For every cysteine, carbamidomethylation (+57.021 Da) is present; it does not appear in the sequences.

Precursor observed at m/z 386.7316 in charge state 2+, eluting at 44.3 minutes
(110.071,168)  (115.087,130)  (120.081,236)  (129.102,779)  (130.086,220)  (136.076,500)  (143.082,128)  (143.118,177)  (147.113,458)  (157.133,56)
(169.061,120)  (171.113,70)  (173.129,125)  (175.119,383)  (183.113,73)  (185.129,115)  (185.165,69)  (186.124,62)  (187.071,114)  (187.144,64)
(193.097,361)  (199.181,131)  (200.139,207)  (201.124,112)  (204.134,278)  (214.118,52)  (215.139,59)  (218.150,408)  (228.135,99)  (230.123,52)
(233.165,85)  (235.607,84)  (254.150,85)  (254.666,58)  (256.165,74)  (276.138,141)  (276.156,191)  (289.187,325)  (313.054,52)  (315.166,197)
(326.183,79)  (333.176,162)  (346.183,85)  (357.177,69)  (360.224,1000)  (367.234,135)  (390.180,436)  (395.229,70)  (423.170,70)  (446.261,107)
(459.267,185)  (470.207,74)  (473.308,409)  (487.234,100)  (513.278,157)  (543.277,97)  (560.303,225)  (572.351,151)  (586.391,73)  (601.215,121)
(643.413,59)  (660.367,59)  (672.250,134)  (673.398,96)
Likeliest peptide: EGLIAAAK (99%)
Modified residues: none
Chemical formula: C34H61N9O11
Matched intensity: 40%
Bond coverage: 7 of 7
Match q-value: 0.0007
Neutral mass: 771.449 Da
Order not shown by the fragments: none
Interpreted peaks: 147.113 is y1, 218.150 is y2, 289.187 is y3, 360.224 is y4, 473.308 is y5, 586.391 is y6, 643.413 is y7, 187.071 is b2, 129.102 is y1-H2O, 130.086 is y1-NH3, 200.139 is y2-H2O, 201.124 is y2-NH3, 169.061 is b2-H2O, 395.229 is b4-H2O, 214.118 is internal-AAA, 256.165 is internal-IAA

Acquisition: Protease for the digest: trypsin. The fragmentation method was HCD, and the measurements were made on Orbitrap Exploris 480.